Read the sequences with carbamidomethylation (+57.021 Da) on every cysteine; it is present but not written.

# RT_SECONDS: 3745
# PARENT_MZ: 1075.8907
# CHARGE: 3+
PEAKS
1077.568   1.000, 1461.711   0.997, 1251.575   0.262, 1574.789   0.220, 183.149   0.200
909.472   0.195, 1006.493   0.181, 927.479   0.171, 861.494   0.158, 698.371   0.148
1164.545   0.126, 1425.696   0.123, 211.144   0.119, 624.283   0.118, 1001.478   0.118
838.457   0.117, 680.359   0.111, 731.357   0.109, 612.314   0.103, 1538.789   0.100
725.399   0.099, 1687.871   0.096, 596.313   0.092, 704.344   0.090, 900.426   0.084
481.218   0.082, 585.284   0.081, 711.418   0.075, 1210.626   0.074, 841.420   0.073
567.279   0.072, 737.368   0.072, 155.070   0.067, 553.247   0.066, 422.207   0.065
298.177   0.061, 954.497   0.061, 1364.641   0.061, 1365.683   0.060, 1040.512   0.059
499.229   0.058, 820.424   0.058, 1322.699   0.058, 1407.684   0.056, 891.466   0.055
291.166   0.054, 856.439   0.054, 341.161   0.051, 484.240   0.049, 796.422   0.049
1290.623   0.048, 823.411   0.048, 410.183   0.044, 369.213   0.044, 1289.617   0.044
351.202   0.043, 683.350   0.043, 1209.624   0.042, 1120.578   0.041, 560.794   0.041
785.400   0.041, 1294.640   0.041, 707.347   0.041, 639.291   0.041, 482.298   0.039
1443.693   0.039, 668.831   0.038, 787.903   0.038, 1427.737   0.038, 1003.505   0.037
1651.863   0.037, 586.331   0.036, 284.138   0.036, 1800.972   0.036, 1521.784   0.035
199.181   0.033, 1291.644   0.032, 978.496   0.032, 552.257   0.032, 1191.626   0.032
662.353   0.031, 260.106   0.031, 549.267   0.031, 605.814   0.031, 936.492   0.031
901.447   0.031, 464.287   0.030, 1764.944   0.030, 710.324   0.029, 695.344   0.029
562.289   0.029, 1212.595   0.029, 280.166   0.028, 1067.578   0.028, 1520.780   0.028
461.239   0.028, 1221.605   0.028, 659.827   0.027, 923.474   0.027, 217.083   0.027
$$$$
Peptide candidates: {"SEPLGTISAAPWGSALILPISYTYIAMMGSK": "99%"}
Modified residues: none
Chemical formula: C148H233N33O43S2
Monoisotopic mass: 3224.6501 Da
Explained intensity: 57%
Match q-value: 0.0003
Neutral mass: 3224.650 Da
Ions assigned: internal PL-CO (183.15); internal PL (211.14); b2 (217.08); internal PIS-H2O (280.17); internal PW (284.14); y3 (291.17); internal PIS (298.18); internal PWG (341.16); internal PLGT (369.21); y4 (422.21); internal PISY (461.24); internal PLGTI (482.30); b5 (484.24); internal PWGSA (499.23); y5 (553.25); internal PISYT (562.29); b6-H2O (567.28); b6 (585.28); internal PWGSAL (612.31); y6 (624.28); b7-H2O (680.36); b7 (698.37); y13++ (731.36); y7 (737.37); b8 (785.40); y14++ (787.90); b9 (856.44); y8 (900.43); b10-H2O (909.47); b10 (927.48); y17++ (936.49); y9 (1001.48); y10 (1164.55); b12 (1210.63); y11 (1251.58); y12 (1364.64); b15-H2O (1407.68); b15 (1425.70); y13-H2O (1443.69); y13 (1461.71); b16-H2O (1520.78); b16-H2O 13C (1521.78); b16 (1538.79); y14 (1574.79); b17 (1651.86); y15 (1687.87); b18 (1764.94); y16 (1800.97)

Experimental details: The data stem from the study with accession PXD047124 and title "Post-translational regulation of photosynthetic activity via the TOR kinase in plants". Sample source (organism): Nicotiana benthamiana. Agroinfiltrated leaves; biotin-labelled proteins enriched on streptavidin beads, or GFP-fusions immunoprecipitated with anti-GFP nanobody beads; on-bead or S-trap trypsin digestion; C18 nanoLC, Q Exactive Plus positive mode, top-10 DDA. Peptides were produced with trypsin as the protease. Spectra were acquired by HCD fragmentation.